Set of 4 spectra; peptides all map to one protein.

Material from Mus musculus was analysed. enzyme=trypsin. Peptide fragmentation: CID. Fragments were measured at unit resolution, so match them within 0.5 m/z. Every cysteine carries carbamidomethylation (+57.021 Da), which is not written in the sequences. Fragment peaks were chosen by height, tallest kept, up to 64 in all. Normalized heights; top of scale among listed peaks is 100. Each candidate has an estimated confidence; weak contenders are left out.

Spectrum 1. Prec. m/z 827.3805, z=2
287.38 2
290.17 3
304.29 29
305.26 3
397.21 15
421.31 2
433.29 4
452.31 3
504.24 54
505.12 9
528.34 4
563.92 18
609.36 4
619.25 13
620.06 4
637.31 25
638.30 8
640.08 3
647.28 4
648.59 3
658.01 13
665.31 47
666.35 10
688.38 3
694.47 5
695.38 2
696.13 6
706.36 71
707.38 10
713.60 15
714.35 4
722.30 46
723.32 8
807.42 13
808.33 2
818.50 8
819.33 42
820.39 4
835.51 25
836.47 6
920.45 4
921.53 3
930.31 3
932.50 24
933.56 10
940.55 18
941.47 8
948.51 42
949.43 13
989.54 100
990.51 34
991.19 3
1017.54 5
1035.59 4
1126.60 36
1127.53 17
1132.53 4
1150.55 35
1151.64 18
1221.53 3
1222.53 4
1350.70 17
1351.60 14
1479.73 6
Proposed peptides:
  [Gln->pyro-Glu]-QVEGMHGLISDAEER (very high)
Fragment annotation:
ion	m/z
y2	304.29
y3	433.29
y4	504.24
y5	619.25
y6	706.36
y7	819.33
y8	932.50
y9	989.54
y10	1126.60
y10++	563.92
y12++	658.01
b4	397.21
b5	528.34
b6	665.31
b7	722.30
b8	835.51
b9	948.51
b10	1035.59
b11	1150.55
b12	1221.53
b13	1350.70
b14	1479.73
y6-H2O	688.38
y13-H2O++	713.60
b6-H2O	647.28
b10-H2O	1017.54
b11-H2O	1132.53
a6	637.31
a8	807.42
a9	920.45
y4 isotope	505.12
y5 isotope	620.06
b6 isotope	666.35
y6 isotope	707.38
b7 isotope	723.32
y7 isotope	820.39
b8 isotope	836.47
y8 isotope	933.56
b9 isotope	949.43
y9 isotope	990.51
y10 isotope	1127.53
b11 isotope	1151.64
b13 isotope	1351.60

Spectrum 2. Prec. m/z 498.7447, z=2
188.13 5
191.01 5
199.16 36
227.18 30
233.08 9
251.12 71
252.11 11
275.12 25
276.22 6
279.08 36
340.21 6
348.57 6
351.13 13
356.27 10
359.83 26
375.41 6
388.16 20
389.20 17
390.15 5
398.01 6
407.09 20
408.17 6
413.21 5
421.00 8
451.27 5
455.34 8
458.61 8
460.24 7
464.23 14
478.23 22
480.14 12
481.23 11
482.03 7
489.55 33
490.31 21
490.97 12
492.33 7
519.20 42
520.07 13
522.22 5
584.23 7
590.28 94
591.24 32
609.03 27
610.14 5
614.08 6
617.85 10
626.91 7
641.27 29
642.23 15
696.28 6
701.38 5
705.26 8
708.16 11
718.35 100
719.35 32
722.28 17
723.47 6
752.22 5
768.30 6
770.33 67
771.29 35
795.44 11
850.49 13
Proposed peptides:
  DYQAMLGAK (very high)
Fragment annotation:
ion	m/z
y3	275.12
y4	388.16
y5	519.20
y6	590.28
y7	718.35
y7++	359.83
b2	279.08
b3	407.09
b4	478.23
b6	722.28
y7-NH3	701.38
b4-H2O	460.24
b6-NH3	705.26
a2	251.12
precursor-H2O++	489.55
b3 isotope	408.17
y5 isotope	520.07
y6 isotope	591.24
y7 isotope	719.35
b6 isotope	723.47

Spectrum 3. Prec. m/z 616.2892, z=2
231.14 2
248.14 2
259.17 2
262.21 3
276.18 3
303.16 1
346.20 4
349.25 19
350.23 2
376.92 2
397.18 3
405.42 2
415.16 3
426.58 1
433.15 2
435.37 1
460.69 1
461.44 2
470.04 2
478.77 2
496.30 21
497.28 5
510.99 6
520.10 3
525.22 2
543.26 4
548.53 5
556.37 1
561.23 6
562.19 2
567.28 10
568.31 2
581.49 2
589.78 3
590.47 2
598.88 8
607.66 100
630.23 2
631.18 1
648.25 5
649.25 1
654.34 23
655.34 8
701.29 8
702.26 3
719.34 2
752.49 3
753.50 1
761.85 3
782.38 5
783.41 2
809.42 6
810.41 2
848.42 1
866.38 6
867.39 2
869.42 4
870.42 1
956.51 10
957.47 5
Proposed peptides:
  QFSSQSAFSSR (very high)
Fragment annotation:
ion	m/z
y2	262.21
y3	349.25
y4	496.30
y5	567.28
y6	654.34
y7	782.38
y8	869.42
y9	956.51
b2	276.18
b3-NH3	346.20
b4-NH3	433.15
b5-NH3	561.23
b6-NH3	648.25
b8-NH3	866.38
precursor-H2O++	607.66
y3 isotope	350.23
y4 isotope	497.28
b5-NH3 isotope	562.19
y5 isotope	568.31
b6-NH3 isotope	649.25
y6 isotope	655.34
y7 isotope	783.41
b8-NH3 isotope	867.39
y8 isotope	870.42
y9 isotope	957.47

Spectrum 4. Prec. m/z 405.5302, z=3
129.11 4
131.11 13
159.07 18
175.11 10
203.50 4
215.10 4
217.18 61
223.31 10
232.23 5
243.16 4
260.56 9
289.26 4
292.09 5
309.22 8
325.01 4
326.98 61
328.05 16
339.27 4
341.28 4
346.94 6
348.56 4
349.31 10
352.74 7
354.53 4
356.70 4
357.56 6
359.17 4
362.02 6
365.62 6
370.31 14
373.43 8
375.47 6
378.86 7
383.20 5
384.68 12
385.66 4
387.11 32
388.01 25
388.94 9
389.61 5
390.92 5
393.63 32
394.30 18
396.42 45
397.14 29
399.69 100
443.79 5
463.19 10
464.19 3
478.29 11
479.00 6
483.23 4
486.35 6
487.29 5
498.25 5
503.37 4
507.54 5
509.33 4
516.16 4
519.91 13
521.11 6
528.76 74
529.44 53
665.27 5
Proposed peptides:
  SATKYGSGGGSSR (very high)
Fragment annotation:
ion	m/z
y1	175.11
y3	349.31
y5	463.19
y6++	260.56
y10++	478.29
y11++	528.76
b2	159.07
b4-H2O	370.31
b9-H2O++	396.42
a2	131.11
precursor-H2O+++	399.69
y5 isotope	464.19

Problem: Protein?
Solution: Keratin, type II cytoskeletal 1b (Krt77, Q6IFZ6).

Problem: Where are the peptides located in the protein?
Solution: QFSSQSAFSSR (4-14), QVEGMHGLISDAEER (405-419), DYQAMLGAK (451-459), SATKYGSGGGSSR (543-555).

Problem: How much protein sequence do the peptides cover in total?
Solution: A total of 48 of 572 residues (8%).